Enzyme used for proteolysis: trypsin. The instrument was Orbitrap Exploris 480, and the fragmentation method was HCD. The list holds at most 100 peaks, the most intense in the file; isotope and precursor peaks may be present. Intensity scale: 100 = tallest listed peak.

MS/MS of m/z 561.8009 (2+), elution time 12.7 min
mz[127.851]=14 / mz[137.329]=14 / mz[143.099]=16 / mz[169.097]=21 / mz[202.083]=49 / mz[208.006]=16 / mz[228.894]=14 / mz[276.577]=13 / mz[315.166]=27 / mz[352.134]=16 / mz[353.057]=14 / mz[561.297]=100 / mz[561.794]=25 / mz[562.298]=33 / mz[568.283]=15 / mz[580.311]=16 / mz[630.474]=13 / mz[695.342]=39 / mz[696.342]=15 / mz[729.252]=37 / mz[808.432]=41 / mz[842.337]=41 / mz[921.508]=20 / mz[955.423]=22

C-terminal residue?
K, lysine.

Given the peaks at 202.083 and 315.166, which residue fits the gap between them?
Observed difference: 113.083. Matching residue: leucine or isoleucine (L/I). Residue mass: 113.084.

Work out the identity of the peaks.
{"202.083": "b2+", "808.432": "y6+", "695.342": "y5+", "562.298": "precursor++ isotope", "315.166": "b3+", "561.794": "precursor++", "921.508": "y7+", "580.311": "y4+", "696.342": "y5+ isotope"}

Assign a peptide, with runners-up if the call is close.
- SNLLDYNRK (0.99)

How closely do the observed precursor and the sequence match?
m/z (calc) = 561.7987; error = +3.8 ppm.

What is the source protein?
inorganic diphosphatase (CPZ25_018565, A0A4P9CE84), residues 292 to 300.

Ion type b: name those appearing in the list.
b2 and b3.